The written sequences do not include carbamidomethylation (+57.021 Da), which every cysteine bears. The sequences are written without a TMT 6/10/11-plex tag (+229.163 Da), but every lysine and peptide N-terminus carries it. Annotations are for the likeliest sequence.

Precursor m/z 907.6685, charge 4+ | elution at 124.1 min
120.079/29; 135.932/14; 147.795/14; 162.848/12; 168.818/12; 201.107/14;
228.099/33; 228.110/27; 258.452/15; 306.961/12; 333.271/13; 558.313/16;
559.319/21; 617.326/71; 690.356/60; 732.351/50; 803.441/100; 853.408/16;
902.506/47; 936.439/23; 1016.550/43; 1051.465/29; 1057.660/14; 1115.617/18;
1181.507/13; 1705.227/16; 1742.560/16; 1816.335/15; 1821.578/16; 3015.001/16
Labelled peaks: 617.326 -> y7; 732.351 -> y8 +D; 936.439 -> y10 +GF; 1051.465 -> y11 +D; 559.319 -> b3 +VTE; 690.356 -> b4 +M; 803.441 -> b5 +L; 902.506 -> b6 +V; 1016.550 -> b7 +N; 1115.617 -> b8 +V; 120.079 -> immonium F
Proposed peptide: VTEMLVNVLNICSDDELGSEEDGFDGATAAAR [90%]
PTMs: only the fixed ones; Formula: C148[13C]4H244N39[15N]O58S2; Precursor mass error: -13.0 ppm; Share of listed intensity explained: 62%; Protein's organism: Mus musculus; Observed mass: 3626.645 Da; Residues the ladder does not order: V1-E3, L9-E21, G23-F24, G26-R32

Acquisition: The sample under study is from Mus musculus. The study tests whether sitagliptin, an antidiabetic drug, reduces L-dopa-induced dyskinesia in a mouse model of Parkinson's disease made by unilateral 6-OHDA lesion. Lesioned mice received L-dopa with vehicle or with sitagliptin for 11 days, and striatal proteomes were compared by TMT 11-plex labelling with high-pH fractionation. Recorded for this sample: run type: fraction series; material: striatum; mixed conditions: vehicle + L-dopa and sitagliptin + L-dopa; fraction: fraction 01. The protein sample was treated with trypsin for digestion. Which instrument and fragmentation? Orbitrap Exploris 240 and HCD.